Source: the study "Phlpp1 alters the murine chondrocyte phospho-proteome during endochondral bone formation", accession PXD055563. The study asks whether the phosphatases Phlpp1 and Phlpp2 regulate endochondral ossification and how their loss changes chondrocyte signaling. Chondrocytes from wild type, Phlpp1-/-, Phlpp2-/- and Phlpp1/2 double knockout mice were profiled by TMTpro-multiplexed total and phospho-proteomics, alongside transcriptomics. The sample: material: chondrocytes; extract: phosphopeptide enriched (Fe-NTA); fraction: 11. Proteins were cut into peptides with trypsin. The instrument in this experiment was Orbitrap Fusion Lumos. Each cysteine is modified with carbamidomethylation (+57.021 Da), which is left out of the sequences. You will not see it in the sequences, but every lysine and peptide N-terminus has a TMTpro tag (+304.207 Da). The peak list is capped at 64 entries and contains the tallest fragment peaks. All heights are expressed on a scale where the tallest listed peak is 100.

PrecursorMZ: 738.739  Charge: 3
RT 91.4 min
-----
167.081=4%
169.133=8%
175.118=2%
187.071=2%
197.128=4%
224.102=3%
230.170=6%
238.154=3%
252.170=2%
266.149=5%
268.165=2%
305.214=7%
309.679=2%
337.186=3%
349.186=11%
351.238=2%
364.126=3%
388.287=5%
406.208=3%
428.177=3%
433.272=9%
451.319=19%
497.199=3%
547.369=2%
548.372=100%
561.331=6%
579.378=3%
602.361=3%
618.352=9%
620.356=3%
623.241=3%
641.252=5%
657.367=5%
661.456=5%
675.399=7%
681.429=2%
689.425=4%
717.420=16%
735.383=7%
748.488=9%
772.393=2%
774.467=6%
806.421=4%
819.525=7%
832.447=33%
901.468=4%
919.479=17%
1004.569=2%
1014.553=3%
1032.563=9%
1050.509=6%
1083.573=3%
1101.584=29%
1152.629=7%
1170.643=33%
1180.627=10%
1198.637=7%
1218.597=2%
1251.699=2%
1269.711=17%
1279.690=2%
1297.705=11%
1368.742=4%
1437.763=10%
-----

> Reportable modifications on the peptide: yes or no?
Modified: yes (phosphorylation on S8).

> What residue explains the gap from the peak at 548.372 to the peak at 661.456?
Between the peaks lies a gap of 113.084, matching leucine or isoleucine (L/I), for which the residue mass is 113.084.

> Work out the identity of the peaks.
mz,ion
451.319,y(1)
548.372,y(2)
661.456,y(3)
748.488,y(4)
819.525,y(5)
433.272,b(1)
561.331,b(2)
618.352,b(3)
717.420,b(4)
832.447,b(5)
919.479,b(6)
1032.563,b(7)
901.468,b(6)-H2O
1014.553,b(7)-H2O
1101.584,b(8)-H3PO4
1198.637,b(9)-H3PO4
1297.705,b(10)-H3PO4
1368.742,b(11)-H3PO4
689.425,a(4)
1004.569,a(7)
169.133,internal PV-CO
197.128,internal PV
268.165,internal PVA
364.126,internal S(ph)PV
305.214,cleaved tag

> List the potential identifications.
#1 QQGVDSLS(ph)PVASLPK	almost certain, 99%

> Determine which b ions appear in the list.
b1, b2, b3, b4, b5, b6 and b7.

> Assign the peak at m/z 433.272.
m/z 433.272 is labelled b(1), which refers to the first residue (Q), charge 1+.

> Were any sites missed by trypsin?
No.

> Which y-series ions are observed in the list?
y1, y2, y3, y4 and y5.